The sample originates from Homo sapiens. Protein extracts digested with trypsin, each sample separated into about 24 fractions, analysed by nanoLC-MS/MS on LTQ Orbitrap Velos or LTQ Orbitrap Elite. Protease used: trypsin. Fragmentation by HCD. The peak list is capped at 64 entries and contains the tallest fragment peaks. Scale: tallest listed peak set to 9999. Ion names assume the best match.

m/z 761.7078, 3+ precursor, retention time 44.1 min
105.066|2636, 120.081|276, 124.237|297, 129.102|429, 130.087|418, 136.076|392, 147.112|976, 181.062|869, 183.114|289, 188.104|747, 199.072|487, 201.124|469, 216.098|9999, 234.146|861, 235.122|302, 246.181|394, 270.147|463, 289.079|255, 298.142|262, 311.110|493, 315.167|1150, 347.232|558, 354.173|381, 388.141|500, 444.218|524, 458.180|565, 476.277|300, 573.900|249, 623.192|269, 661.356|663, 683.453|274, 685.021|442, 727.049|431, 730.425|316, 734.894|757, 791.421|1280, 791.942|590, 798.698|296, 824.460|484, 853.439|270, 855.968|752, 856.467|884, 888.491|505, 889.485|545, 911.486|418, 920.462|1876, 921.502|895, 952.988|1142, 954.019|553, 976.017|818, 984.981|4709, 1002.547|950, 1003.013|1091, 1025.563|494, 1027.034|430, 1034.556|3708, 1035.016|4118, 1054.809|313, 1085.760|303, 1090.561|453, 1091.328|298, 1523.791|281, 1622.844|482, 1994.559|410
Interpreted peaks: 147.11 [y1+ +K], 234.15 [y2+ +S], 347.23 [y3+ +L], 476.28 [y4+ +E], 661.36 [y11++], 791.42 [y13++ +LF], 920.46 [y15++ +EE], 984.98 [y16++ +E], 216.10 [b2+ +SQ], 315.17 [b3+ +V], 129.10 [y1-H2O+], 130.09 [y1-NH3+], 952.99 [y16-CH4SO++], 199.07 [b2-NH3+], 298.14 [b3-NH3+], 188.10 [a2+], 183.11 [internal-LS-H2O], 201.12 [internal-LS], 120.08 [imm(F)]
Best match: SQVEEELFSVRVQM[Oxidation]EELSK
Chance of being right: 99%
Also possible: n/a
Modified residues: oxidation on M14 | Calculated monoisotopic mass: 2282.1100 Da | Backbone bonds with an ion: 9 of 18 | Source protein: Plectin (PLEC, Q15149) | Observed mass: 2282.102 Da